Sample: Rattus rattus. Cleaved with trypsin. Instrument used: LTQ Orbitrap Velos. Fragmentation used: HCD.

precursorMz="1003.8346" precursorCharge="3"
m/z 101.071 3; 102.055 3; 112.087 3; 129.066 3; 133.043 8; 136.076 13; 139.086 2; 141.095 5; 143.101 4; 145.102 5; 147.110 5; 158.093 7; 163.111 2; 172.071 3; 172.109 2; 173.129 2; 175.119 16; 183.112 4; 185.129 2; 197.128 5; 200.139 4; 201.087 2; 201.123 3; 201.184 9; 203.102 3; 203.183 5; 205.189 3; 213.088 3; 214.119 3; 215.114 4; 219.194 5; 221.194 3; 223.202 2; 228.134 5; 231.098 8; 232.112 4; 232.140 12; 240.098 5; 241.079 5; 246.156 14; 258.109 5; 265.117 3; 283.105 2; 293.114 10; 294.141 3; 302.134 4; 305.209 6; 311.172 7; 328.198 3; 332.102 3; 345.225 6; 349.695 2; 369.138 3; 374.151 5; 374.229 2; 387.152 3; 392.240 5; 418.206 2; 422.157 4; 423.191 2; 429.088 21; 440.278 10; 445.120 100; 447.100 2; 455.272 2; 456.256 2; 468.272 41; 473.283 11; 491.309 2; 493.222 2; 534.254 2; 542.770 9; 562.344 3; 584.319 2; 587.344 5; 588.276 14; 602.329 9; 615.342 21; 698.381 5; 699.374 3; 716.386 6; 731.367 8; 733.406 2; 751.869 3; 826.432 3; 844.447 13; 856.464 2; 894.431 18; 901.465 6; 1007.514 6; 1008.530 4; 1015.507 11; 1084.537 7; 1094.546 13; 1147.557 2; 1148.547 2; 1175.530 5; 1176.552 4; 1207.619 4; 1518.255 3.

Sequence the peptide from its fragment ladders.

The 3+ precursor at m/z 1003.8346 corresponds to a neutral mass of 3008.482 Da.

y ladder from the C-terminus, baseline water + proton = 19.018:
y1 175.119: +156.101 = R
y2 232.140: +57.021 = G
y3 345.225: +113.085 = L/I
y4 473.283: +128.058 = Q
y5 602.329: +129.046 = E
y6 731.367: +129.038 = E
y7 894.431: +163.064 = Y
y8 1007.514: +113.083 = L/I
y9 1094.546: +87.032 = S
y10 1207.619: +113.073 = L/I
The whole peptide (MH+) lies 1801.87 above the last y ion, matching a gap of unknown composition

Stepping through the b ions from the N-terminus, beginning from a proton (1.007):
b1 468.272: +467.265 = Y with the terminal +304.21
b2 615.342: +147.070 = F
b3 716.386: +101.044 = T
b4 844.447: +128.061 = Q
b5 901.465: +57.018 = G
b6 1015.507: +114.042 = N
b7 1175.530: +160.023 = C(+57.02)

b 1175.530 plus y 1207.619 differs from the neutral mass plus two protons by 627.35 = a gap of unknown composition

Sequence with mass gaps: (+304.21)-YFTQGNC(+57.02){627.35}LSLYEEQLGR. I and L are not distinguished.

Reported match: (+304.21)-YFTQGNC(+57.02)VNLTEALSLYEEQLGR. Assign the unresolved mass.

VNLTEA accounts for the 627.35 gap (calc. 627.323).
Whole peptide: calculated 3008.486 Da, measured 3008.482.

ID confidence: near certain, 99%
Identified fragments:
ion	m/z
y1	175.119
y2	232.140
y3	345.225
y4	473.283
y5	602.329
y6	731.367
y7	894.431
y8	1007.514
y9	1094.546
y10	1207.619
y20++	1147.557
b1	468.272
b2	615.342
b3	716.386
b4	844.447
b5	901.465
b6	1015.507
b7	1175.530
y1-NH3	158.093
y2-NH3	215.114
y3-NH3	328.198
y4-H2O	455.272
y4-NH3	456.256
y5-H2O	584.319
b3-H2O	698.381
b4-H2O	826.432
a1	440.278
a2	587.344
int TEA	302.134
int GNC(+57.02)	332.102
int EEQ-H2O	369.138
int NC(+57.02)V	374.151
int EEQ	387.152
int YEE	422.157
int SLYE	493.222
Imm-Q	101.071
Imm-E	102.055
Imm-R-NH3	112.087
Imm-C(cam)	133.043
Imm-Y	136.076
whole tag	305.209
b3-H2O isotope	699.374
y8 isotope	1008.530
b7 isotope	1176.552